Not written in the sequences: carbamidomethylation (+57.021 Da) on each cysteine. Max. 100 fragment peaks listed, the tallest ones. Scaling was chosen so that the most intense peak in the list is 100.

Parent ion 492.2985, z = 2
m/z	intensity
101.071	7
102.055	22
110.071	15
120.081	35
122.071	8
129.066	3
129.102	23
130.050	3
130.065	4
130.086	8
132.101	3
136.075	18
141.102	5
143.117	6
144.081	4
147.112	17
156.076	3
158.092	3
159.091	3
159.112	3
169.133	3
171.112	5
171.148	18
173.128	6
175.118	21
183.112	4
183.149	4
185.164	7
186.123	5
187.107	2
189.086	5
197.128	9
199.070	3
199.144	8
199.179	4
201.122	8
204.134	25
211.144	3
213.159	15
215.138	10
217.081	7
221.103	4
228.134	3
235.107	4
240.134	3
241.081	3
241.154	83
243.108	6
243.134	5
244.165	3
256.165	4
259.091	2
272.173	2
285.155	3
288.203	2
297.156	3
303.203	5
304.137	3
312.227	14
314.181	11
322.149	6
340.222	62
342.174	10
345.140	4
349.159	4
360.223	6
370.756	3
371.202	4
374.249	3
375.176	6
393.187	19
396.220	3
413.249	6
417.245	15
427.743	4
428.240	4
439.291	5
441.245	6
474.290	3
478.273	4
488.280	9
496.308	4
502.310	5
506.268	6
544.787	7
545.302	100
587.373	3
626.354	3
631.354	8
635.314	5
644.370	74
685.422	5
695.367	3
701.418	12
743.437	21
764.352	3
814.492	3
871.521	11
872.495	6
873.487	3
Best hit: (+27.99)-LVVVGAGGVGK
Posterior probability: 90%
Modifications: formylation on the N-terminus | Elemental formula: C44H78N12O13 | Theoretical neutral mass: 982.5811 Da | Precursor error: +1.3 ppm | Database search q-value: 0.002 | Neutral mass: 982.582 Da
Interpreted peaks: {"101.071": "internal GA-CO", "129.066": "internal GA", "129.102": "y1-H2O+", "130.086": "y1-NH3+", "147.112": "y1+", "171.148": "internal VV-CO", "186.123": "y2-H2O+", "187.107": "y2-NH3+", "199.144": "internal VV", "204.134": "y2+", "213.159": "a2+", "228.134": "internal VGA", "241.154": "b2+", "243.108": "internal GAGG", "256.165": "internal VVG", "285.155": "internal VGAG", "303.203": "y3+", "312.227": "a3+", "340.222": "b3+", "360.223": "y4+", "417.245": "y5+", "439.291": "b4+", "488.280": "y6+", "496.308": "b5+", "545.302": "y7+", "644.370": "y8+", "743.437": "y9+"}

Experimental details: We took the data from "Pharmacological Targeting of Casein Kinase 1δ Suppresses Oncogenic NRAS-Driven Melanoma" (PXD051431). The specimen is from Homo sapiens. Proteins were subjected to digestion with trypsin. Mass spectrometer: Q Exactive. Fragmentation method: HCD.